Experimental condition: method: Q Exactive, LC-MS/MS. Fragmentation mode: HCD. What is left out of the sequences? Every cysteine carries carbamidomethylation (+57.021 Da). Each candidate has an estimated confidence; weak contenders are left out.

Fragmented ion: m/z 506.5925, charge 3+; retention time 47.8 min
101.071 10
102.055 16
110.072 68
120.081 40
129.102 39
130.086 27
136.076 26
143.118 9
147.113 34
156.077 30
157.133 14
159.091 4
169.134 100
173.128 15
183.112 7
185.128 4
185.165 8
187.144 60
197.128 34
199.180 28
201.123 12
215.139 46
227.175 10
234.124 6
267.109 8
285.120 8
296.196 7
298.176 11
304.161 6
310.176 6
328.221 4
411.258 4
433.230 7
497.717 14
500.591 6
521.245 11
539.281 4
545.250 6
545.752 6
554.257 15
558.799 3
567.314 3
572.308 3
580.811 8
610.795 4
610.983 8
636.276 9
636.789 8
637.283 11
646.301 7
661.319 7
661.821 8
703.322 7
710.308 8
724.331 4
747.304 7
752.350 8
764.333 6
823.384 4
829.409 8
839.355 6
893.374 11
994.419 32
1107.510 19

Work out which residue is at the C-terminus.
H, that is, histidine.

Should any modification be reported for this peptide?
Modifications to report: none.

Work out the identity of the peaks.
156.077 = y1, 285.120 = y2, 521.245 = y4, 636.276 = y5, 764.333 = y6, 893.374 = y7, 994.419 = y8, 497.717 = y8++, 1107.510 = y9, 554.257 = y9++, 610.795 = y10++, 661.319 = y11++, 197.128 = b2, 298.176 = b3, 411.258 = b4, 267.109 = y2-H2O, 747.304 = y6-NH3, 545.250 = y9-H2O++, 545.752 = y9-NH3++, 558.799 = b10-H2O++, 169.134 = a2, 500.591 = precursor-H2O+++, 173.128 = int(VT-CO), 183.112 = int(VT-H2O), 187.144 = int(TL-CO), 199.180 = int(LL-CO), 201.123 = int(VT), 215.139 = int(TL), 227.175 = int(LL), 328.221 = int(TLL), 101.071 = imm Q, 102.055 = imm E, 110.072 = imm H, 661.821 = y11++ iso1

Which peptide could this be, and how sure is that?
PVTLLTEQDHVEH
Conf.: 99%

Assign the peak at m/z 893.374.
m/z 893.374 represents y7, namely the last 7 residues (EQDHVEH), charge 1+.

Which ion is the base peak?
m/z 169.134 is due to a2, that is, the first 2 residues (PV), charge 1+, minus CO.

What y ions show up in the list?
y1, y2, y4, y5, y6, y7, y8, y9, y10 and y11.

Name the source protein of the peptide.
Acetyl-coenzyme A thioesterase (ACOT12, Q8WYK0), residues 125 to 137.